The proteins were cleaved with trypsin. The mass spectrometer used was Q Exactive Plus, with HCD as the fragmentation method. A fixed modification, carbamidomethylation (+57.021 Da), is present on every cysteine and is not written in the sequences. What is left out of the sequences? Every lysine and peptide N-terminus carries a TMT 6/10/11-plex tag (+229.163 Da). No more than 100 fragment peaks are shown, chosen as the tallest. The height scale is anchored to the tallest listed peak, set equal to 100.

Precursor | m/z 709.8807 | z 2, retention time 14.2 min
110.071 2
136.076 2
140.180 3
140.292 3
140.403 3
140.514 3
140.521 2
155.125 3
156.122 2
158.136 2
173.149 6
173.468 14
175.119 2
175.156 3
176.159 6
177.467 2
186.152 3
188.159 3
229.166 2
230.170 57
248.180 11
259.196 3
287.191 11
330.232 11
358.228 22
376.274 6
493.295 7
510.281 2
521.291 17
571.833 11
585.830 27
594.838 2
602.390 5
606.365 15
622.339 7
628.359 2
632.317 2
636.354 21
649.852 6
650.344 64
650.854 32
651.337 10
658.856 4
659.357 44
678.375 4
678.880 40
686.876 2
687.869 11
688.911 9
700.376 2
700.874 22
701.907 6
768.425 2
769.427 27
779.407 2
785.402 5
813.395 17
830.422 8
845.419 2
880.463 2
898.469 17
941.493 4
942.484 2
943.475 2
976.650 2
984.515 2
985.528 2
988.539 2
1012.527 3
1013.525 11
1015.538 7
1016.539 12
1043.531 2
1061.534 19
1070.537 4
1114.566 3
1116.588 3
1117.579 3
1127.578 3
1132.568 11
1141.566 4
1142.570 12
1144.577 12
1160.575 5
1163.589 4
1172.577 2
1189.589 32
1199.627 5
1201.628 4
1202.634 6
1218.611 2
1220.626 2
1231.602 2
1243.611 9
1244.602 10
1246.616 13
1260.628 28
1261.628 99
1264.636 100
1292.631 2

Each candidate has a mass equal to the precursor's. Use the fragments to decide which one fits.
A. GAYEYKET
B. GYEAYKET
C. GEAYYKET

A
The matched b and y ions number 10 for A, 7 for B and 7 for C.

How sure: almost certain, 99%
Fragment ions:
mz,ion
606.365,y_3 +KET
769.427,y_4 +Y
898.469,y_5 +E
1061.534,y_6 +Y
1132.568,y_7 +A
287.191,b_1 +G
358.228,b_2 +A
521.291,b_3 +Y
813.395,b_5 +EY
585.830,b_6^2+ +K
880.463,y_5-H2O
1043.531,y_6-H2O
1114.566,y_7-H2O
632.317,b_4-H2O
259.196,a_1
330.232,a_2
493.295,a_3
785.402,a_5
700.874,prec-H2O^2+
779.407,int. EYKE
136.076,imm(Y)
230.170,whole tag